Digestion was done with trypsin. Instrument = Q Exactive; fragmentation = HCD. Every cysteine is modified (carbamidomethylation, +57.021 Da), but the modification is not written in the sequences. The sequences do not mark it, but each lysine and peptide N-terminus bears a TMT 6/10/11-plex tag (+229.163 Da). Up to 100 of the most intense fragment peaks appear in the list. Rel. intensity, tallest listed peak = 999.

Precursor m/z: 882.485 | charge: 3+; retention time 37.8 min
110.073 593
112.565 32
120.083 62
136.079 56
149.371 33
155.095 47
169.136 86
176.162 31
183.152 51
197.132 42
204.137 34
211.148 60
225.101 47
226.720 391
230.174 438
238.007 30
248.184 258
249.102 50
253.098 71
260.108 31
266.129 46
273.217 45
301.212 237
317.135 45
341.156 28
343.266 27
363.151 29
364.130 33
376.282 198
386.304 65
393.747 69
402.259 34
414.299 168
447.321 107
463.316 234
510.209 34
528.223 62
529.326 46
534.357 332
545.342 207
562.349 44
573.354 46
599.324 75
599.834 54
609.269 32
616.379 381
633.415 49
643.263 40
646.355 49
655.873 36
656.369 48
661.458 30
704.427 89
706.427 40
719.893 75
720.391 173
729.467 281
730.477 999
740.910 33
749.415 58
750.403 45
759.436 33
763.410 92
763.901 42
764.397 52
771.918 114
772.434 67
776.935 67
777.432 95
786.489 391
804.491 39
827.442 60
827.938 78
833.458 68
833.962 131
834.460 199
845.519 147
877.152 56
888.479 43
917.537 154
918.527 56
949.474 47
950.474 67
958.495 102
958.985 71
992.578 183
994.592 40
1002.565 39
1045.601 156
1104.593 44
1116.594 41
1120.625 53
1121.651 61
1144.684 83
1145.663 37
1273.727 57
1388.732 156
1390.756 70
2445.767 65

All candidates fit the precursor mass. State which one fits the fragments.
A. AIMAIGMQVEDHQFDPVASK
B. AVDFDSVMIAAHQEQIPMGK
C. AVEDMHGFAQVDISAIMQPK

Candidate A. b and y ions matched in the spectrum: 24 for A, 3 for B and 4 for C.

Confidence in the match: near certain
Matched peaks:
730.477 y5
110.073 Imm-H
230.174 intact tag
786.489 b6
616.379 b4
534.357 y3
729.467 b5
301.212 b1
463.316 y2
545.342 b3
376.282 y1
992.578 y7
414.299 b2
1388.732 b11
1045.601 b8
917.537 b7
845.519 y6
958.495 b15^2
763.410 b12^2
169.136 int PV-CO
1144.684 b9
827.938 b13^2 iso1
253.098 int DH
958.985 y15^2
950.474 y15-NH3^2
386.304 a2
120.083 Imm-F
528.223 int DHQF
827.442 b13^2
1273.727 b10
918.527 b7 iso1
1120.625 y8
764.397 b12^2 iso2
633.415 y4
225.101 int DH-CO
949.474 b15-H2O^2
266.129 int HQ
317.135 int GMQ
273.217 a1
197.132 int PV
763.901 b12^2 iso1
1116.594 y18^2
510.209 int EDHQ
260.108 int MQ